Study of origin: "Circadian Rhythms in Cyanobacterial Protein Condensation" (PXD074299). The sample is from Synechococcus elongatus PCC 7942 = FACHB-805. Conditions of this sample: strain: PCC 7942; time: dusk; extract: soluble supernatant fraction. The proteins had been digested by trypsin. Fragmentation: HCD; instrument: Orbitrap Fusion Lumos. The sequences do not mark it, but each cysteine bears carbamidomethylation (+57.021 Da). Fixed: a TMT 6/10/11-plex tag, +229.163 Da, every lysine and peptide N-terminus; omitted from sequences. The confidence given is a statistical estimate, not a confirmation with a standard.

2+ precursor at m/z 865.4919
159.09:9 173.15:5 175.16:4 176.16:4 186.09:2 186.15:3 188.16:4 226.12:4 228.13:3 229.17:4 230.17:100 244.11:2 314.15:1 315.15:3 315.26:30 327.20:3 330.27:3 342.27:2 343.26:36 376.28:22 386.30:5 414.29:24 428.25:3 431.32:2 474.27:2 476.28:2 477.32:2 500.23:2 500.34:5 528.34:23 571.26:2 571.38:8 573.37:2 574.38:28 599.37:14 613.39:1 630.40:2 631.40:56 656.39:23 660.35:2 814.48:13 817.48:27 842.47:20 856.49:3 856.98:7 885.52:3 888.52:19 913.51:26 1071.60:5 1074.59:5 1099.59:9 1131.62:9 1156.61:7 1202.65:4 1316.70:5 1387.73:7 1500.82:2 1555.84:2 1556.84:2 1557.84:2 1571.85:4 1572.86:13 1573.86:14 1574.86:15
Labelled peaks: 376.28: y1 +K, 477.32: y2 +T, 574.38: y3 +P, 631.40: y4 +G, 817.48: y5 +W, 888.52: y6 +A, 1074.59: y7 +W, 1131.62: y8 +G, 1202.65: y9 +A, 1316.70: y10 +N, 1387.73: y11 +A, 343.26: b1 +I, 414.29: b2 +A, 528.34: b3 +N, 599.37: b4 +A, 656.39: b5 +G, 842.47: b6 +W, 913.51: b7 +A, 1099.59: b8 +W, 1156.61: b9 +G, 613.39: y4-H2O, 315.26: a1, 386.30: a2, 500.34: a3, 571.38: a4, 814.48: a6, 885.52: a7, 1071.60: a8, 856.49: precursor-H2O^2, 856.98: precursor-NH3^2, 186.09: int(AN), 244.11: int(GW), 314.15: int(ANAG), 315.15: int(AGW), 159.09: immonium W, 230.17: tag ion
Peptide call: IANAGWAWGPTK (confidence 99%)
Calculated mass: 1728.9717 Da
Precursor error: -1.4 ppm
Matched intensity: 84%
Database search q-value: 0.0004
Measured neutral mass: 1728.969 Da